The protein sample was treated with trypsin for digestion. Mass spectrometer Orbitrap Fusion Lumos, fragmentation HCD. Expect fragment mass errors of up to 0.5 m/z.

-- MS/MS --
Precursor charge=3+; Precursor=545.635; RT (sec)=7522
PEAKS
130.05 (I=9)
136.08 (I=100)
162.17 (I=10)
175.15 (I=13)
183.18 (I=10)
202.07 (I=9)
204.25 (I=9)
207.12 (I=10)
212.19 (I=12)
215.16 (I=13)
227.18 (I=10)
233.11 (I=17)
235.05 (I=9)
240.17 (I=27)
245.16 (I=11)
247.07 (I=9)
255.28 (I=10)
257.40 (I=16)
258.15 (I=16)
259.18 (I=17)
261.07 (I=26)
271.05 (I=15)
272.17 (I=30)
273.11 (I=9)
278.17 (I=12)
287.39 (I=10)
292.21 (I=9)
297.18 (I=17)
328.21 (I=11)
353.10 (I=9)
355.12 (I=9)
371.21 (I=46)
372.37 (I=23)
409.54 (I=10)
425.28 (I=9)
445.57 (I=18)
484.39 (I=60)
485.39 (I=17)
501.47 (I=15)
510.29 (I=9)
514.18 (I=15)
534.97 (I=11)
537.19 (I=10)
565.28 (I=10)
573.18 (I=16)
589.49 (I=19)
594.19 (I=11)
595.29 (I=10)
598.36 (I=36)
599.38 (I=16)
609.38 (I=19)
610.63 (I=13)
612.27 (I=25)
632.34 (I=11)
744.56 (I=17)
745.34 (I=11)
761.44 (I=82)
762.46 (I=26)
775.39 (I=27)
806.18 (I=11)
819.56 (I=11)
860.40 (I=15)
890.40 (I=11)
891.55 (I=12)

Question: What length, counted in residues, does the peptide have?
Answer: Peptide length = 13 residues.

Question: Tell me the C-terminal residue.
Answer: Arginine, R.

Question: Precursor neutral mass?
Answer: From (m/z − 1.00728) × 3 we get 1633.883 Da.

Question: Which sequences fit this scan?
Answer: (+42.01)-SQLLQYVYNLVPR, 90%

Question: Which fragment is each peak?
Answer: 136.08: immonium Y, 761.44: y6, 484.39: y4, 371.21: y3 or b3, 598.36: y5, 272.17: y2, 775.39: b6, 762.46: y6 M+1, 612.27: b5, 485.39: y4 M+1, 599.38: y5 M+1, 258.15: b2, 175.15: y1, 130.05: b1